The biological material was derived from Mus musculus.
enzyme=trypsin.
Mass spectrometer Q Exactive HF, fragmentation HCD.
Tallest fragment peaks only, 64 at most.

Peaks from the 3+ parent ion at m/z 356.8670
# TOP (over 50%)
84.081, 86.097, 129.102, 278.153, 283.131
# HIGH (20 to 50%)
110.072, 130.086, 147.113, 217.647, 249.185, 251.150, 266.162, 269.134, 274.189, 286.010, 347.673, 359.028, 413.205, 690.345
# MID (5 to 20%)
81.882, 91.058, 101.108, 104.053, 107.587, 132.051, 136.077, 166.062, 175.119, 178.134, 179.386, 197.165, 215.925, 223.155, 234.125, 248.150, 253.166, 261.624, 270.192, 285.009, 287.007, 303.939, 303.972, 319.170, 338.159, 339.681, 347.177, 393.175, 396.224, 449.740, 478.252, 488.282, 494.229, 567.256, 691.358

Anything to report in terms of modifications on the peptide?
Modifications to report: none.

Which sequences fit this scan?
LHKPVTDMK (99%)

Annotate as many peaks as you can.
{"84.08": "Imm-K-NH3", "86.10": "Imm-L/I", "101.11": "Imm-K", "104.05": "Imm-M", "110.07": "Imm-H", "129.10": "y1-H2O", "130.09": "y1-NH3", "147.11": "y1", "223.16": "a2", "251.15": "b2", "278.15": "y2", "319.17": "y8 3+", "393.18": "y3", "396.22": "b7 2+", "413.21": "internal PVTD", "478.25": "y8 2+", "494.23": "y4", "690.35": "y6"}